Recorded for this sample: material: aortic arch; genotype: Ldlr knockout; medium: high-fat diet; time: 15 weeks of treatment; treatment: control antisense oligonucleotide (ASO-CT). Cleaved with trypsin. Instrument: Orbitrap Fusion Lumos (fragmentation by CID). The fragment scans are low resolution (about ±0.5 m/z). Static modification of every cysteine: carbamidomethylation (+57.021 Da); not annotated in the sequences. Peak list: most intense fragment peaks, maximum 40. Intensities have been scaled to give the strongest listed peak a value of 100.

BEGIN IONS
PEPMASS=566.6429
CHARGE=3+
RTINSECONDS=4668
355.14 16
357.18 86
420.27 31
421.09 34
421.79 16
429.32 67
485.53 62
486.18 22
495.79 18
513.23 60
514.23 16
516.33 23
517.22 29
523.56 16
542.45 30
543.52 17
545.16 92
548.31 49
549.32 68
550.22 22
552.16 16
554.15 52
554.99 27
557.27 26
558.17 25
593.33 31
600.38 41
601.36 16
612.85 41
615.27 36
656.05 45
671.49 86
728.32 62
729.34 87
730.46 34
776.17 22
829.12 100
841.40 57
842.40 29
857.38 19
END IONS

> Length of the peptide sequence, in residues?
Peptide length = 15 residues.

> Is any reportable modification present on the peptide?
No, none to report.

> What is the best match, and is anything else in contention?
IGEWELIQESGVPLK [0.99]

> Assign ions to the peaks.
m/z 729.34: y7
m/z 357.18: y3
m/z 671.49: b12++
m/z 429.32: y8++
m/z 485.53: b8++ or y9++
m/z 728.32: b6
m/z 513.23: y5
m/z 841.40: b7
m/z 600.38: y6
m/z 615.27: b5
m/z 730.46: y7 isotope
m/z 421.09: b7++
m/z 593.33: b10++
m/z 542.45: y10++
m/z 842.40: b7 isotope
m/z 486.18: b4
m/z 857.38: y8
m/z 514.23: y5 isotope
m/z 601.36: y6 isotope

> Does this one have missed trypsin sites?
No missed cleavages.

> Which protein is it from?
Ubiquitin carboxyl-terminal hydrolase 5 (Usp5, P56399), residues 304 to 318.

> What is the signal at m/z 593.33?
It is b10++ at m/z 593.33: the first 10 residues (IGEWELIQES), charge 2+.